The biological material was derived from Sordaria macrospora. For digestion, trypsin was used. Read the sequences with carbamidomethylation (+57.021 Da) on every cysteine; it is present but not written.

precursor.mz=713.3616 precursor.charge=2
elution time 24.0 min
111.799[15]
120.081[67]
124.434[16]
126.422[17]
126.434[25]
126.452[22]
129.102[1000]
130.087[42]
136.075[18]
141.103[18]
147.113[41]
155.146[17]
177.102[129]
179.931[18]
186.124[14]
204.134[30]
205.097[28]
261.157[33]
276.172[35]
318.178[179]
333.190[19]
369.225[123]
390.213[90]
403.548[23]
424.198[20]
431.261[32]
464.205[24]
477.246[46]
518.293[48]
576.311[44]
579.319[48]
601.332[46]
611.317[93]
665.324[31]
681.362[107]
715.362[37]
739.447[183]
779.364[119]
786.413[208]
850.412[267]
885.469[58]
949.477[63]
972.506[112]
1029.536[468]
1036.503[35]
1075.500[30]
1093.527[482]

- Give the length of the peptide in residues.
  The peptide has 15 residues.

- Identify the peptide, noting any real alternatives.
  1) GFKGSVANM(ox)SLGGGK: 99%

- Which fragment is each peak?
  F immonium = 120.081 | y1-H2O = 129.102 | y1-NH3 = 130.087 | y1 = 147.113 | a2 = 177.102 | y2-H2O = 186.124 | y2 = 204.134 | b2 = 205.097 | y3 = 261.157 | internal FK = 276.172 | y4 = 318.178 | b3 = 333.190 | b4 = 390.213 | y5 = 431.261 | b5 = 477.246 | y6 = 518.293 | b6 = 576.311 | y13-CH4SO^2+ = 579.319 | y7-CH4SO = 601.332 | y13^2+ = 611.317 | y7 = 665.324 | parent-CH4SO^2+ = 681.362 | y8 = 779.364 | y9-CH4SO = 786.413 | y9 = 850.412 | y10 = 949.477 | y11-CH4SO = 972.506 | y12-CH4SO = 1029.536 | y11 = 1036.503 | y12 = 1093.527

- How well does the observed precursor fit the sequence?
  Error in ppm: +0.3 (calculated m/z 713.3614).

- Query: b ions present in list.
  b2, b3, b4, b5 and b6.

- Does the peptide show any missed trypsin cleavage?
  The enzyme failed to cut after K3, giving a count of 1.